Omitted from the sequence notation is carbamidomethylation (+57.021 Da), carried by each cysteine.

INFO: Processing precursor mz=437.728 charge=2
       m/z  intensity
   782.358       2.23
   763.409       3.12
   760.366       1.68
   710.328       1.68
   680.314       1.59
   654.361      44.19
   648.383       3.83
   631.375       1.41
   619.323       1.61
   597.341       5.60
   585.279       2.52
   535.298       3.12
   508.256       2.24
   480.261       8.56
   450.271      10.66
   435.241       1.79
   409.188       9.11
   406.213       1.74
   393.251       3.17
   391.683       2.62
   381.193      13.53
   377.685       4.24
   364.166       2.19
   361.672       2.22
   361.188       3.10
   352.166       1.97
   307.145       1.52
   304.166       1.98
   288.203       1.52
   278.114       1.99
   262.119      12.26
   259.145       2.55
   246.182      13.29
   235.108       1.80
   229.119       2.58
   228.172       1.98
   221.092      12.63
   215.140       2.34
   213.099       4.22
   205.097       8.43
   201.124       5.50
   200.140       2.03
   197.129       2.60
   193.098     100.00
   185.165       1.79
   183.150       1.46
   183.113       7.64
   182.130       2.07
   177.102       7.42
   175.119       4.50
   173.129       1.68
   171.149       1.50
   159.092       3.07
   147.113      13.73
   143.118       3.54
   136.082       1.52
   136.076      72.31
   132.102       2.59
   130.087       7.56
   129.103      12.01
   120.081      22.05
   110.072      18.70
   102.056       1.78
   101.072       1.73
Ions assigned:
193.10,a2
136.08,immonium Y
654.36,y6
120.08,immonium F
147.11,y1
246.18,y2
221.09,b2
262.12,GFG internal
129.10,y1-H2O
450.27,y4
409.19,GFGF internal
205.10,GF internal
130.09,y1-NH3
177.10,GF-CO internal
597.34,y5
393.25,y3
278.11,b3
228.17,y2-H2O
304.17,GFV internal
352.17,FGF internal
710.33,b7-H2O
Sequences that fit:
#1 GYGFGFVK [99%]
Modifications: none | Elemental formula: C44H59N9O10 | Cleavages seen: 6 of 7 | From protein: Voltage-dependent anion-selective channel protein 2-like (LOC116298539, A0A6P8ICS7) | Residues: 22-29 | Residues whose order the peaks leave open: G1-Y2

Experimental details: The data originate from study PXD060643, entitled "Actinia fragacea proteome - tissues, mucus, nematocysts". The material is from Actinia fragacea. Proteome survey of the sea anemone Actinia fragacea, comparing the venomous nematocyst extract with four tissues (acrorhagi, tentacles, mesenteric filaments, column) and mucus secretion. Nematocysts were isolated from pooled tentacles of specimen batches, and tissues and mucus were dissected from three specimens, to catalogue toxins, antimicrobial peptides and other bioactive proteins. Experimental condition: extract: SDT buffer protein extract, trypsin digest. The digesting enzyme was trypsin. Tandem mass spectra were obtained on Q Exactive HF by means of HCD fragmentation.